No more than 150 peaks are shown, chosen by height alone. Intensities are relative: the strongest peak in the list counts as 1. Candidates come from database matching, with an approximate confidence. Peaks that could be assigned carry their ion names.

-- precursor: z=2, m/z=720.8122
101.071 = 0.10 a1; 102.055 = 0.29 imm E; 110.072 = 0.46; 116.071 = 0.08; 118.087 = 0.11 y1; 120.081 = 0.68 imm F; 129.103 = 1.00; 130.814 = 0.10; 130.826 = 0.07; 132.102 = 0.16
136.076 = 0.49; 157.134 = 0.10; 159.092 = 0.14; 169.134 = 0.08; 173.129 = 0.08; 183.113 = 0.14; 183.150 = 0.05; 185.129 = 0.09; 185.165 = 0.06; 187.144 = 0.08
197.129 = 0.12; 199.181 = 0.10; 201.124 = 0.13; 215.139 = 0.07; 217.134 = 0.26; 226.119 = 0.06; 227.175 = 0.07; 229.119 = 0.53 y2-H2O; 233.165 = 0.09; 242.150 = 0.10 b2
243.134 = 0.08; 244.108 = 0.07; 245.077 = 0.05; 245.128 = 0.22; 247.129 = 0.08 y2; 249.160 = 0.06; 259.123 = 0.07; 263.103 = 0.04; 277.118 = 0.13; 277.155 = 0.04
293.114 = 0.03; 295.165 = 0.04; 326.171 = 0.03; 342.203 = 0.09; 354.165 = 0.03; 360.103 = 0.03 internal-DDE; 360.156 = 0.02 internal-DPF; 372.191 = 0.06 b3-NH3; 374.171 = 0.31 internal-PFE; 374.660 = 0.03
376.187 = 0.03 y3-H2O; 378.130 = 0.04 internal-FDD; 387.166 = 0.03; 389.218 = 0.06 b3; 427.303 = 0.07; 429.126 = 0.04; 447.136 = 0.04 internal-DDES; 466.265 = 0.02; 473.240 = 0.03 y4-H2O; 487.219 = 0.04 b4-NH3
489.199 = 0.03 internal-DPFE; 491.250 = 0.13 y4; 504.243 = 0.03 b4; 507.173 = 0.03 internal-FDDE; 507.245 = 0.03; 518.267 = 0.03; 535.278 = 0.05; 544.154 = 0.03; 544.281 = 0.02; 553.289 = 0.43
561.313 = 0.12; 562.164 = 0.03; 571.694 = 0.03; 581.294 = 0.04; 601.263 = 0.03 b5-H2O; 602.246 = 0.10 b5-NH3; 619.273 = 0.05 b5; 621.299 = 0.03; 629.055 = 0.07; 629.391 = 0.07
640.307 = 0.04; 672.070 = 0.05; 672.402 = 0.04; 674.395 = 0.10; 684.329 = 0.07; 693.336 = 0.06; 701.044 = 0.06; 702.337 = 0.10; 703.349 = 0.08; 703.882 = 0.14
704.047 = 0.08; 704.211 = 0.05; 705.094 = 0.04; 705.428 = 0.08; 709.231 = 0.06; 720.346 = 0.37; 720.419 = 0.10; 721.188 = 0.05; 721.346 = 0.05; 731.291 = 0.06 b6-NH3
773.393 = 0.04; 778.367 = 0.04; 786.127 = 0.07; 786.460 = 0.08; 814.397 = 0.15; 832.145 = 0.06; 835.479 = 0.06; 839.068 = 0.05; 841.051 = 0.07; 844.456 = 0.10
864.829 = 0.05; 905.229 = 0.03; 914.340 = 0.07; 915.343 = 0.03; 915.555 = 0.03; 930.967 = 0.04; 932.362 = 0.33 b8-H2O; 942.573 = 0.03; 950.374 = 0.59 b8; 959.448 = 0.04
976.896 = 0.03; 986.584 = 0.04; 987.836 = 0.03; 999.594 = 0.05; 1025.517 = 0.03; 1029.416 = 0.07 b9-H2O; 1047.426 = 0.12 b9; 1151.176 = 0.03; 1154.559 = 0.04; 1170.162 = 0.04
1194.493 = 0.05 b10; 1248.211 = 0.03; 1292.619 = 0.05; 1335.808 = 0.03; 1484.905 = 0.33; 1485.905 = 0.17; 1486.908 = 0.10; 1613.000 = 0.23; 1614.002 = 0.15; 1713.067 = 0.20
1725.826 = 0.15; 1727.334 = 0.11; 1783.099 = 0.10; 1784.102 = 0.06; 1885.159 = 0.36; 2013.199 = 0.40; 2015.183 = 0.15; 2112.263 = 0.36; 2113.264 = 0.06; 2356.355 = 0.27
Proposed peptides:
- QLFDDESDPFEV [99%]
Precursor error: +0.4 ppm
Cleavages seen: 8 of 11
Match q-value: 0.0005
Source protein: SERPINE1 mRNA-binding protein 1 (SERBP1, Q8NC51)
Measured neutral mass: 1439.610 Da
Order not fixed by the main ion series: Q1-L2, E6-D8

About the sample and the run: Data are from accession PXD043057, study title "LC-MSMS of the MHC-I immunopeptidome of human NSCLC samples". Source species: Homo sapiens. The sample: material: lung tumor tissue; clinical group: non-small cell lung carcinoma; extract: MHC class I immunoprecipitation (W6/32), eluted peptides. Enzyme field: none; sample not digested. Spectra were acquired on orbitrap.